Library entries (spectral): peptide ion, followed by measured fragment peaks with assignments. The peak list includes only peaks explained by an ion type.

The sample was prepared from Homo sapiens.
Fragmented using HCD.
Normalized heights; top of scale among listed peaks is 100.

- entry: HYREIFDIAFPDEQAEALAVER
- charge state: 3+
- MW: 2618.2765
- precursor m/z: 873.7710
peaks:
{102.0554, 12} "imm E"
{110.0717, 35} "imm H"
{120.0810, 100} "imm F"
{136.0757, 32} "imm Y"
{213.0876, 21} "PD internal"
{474.2670, 13} "y4"
{481.2298, 54} "b7 2+"
{537.7715, 45} "b8 2+"
{573.2902, 81} "b9 2+"
{646.8237, 13} "b10 2+"
{647.3255, 14} "b10 2+ isotope"
{658.3842, 14} "y6"
{664.3297, 42} "y12 2+"
{737.8601, 17} "y13 2+"
{787.4300, 25} "y7"
{858.4662, 32} "y8"
{961.4529, 23} "b7"
{986.5219, 15} "y9"
{1008.5037, 23} "y18-H2O 2+"
{1008.9889, 13} "y18-NH3 2+"
{1057.5060, 30} "b8-NH3"
{1115.5762, 20} "y10"
{1117.5712, 17} "a9"
{1145.5687, 42} "b9"
{1230.5925, 17} "y11"
{1292.6449, 42} "b10"
{1327.6493, 70} "y12"
//
Estimated probability: 0.99

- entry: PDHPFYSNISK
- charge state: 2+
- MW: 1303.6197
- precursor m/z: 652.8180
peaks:
{195.0762, 15} "b2-H2O"
{234.1447, 26} "y2"
{235.1196, 4} "HP internal"
{253.0933, 9} "DH internal"
{332.1344, 4} "b3-H2O"
{350.1464, 43} "b3"
{478.2463, 11} "y8 2+"
{537.7722, 17} "y9-H2O 2+"
{546.7781, 21} "y9 2+"
{548.3041, 10} "y5"
{643.8138, 18} "prec-H2O 2+"
{711.3638, 9} "y6"
{722.3495, 16} "PFYSNI internal"
{757.3366, 7} "b6"
{858.4302, 15} "y7"
{937.4742, 4} "y8-H2O"
{940.4050, 3} "b8-H2O"
{955.4880, 100} "y8"
{958.3975, 21} "b8"
{1053.4847, 4} "b9-H2O"
{1071.4773, 13} "b9"
//
Estimated probability: 0.99

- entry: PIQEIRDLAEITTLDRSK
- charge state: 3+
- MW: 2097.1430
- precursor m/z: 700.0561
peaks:
{101.0715, 19} "imm Q"
{102.0554, 42} "imm E"
{129.1024, 55} "y1-H2O"
{130.0865, 30} "y1-NH3"
{147.1129, 46} "y1"
{183.1494, 100} "a2"
{187.1442, 23} "IT-CO internal"
{211.1442, 47} "b2"
{215.1394, 23} "IT internal"
{390.2458, 19} "y3"
{410.7308, 21} "y7 2+"
{426.7327, 18} "b7 2+"
{505.2734, 19} "y4"
{518.7956, 23} "b9 2+"
{583.3145, 83} "b10 2+"
{618.3617, 23} "y5"
{681.3680, 20} "y12 2+"
{719.4073, 51} "y6"
{820.4537, 88} "y7"
{852.4501, 17} "b7"
{880.4784, 23} "y15 2+"
{880.9802, 29} "y15 2+ isotope"
{933.5353, 24} "y8"
{936.0013, 34} "y16-NH3 2+"
{944.5120, 83} "y16 2+"
{1001.0557, 24} "y17 2+"
{1165.6216, 58} "b10"
//
Estimated probability: 0.99